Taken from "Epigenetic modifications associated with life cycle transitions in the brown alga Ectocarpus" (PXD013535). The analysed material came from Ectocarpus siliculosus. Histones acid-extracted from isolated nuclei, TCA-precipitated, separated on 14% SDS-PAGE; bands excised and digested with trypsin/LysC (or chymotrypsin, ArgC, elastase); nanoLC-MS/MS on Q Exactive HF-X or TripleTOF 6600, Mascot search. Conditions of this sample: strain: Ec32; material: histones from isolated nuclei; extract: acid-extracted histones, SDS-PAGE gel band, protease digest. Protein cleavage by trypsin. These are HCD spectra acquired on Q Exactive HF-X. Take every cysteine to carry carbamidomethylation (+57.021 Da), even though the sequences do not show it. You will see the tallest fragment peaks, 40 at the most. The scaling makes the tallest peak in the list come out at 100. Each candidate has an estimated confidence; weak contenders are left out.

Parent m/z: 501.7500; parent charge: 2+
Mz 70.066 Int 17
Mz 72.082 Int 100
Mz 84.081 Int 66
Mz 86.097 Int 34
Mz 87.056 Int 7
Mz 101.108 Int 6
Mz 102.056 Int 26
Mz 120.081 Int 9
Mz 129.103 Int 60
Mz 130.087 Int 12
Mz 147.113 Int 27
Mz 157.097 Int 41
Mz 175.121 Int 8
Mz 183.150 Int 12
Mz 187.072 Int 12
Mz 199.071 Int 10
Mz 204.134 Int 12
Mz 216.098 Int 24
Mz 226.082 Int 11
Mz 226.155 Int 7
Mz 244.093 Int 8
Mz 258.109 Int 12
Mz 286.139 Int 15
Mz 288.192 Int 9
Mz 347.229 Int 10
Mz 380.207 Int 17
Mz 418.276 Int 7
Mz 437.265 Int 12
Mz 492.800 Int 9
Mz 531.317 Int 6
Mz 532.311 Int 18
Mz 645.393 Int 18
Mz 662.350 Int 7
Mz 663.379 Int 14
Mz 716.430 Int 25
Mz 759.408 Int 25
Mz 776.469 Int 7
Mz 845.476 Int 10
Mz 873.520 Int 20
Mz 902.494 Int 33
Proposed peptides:
- NEPMIDGVK	0.98
Calculated monoisotopic mass: 1001.4852 Da
Bonds covered: 4 of 8
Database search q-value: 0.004
From protein: protochlorophyllide reductase (POR, D8LBZ8)
Location: 251-259
Precursor neutral mass: 1001.485 Da
Order not shown by the fragments: N1-E2, I5-V8
Ions assigned: 70.066 [P immonium] | 72.082 [V immonium] | 84.081 [K-NH3 immonium] | 86.097 [L/I immonium] | 87.056 [a1] | 101.108 [K immonium] | 102.056 [E immonium] | 129.103 [y1-H2O] | 130.087 [y1-NH3] | 147.113 [y1] | 216.098 [a2] | 226.082 [b2-H2O] | 244.093 [b2] | 286.139 [internal-IDG] | 380.207 [y7++] | 531.317 [y5] | 662.350 [y6] | 759.408 [y7]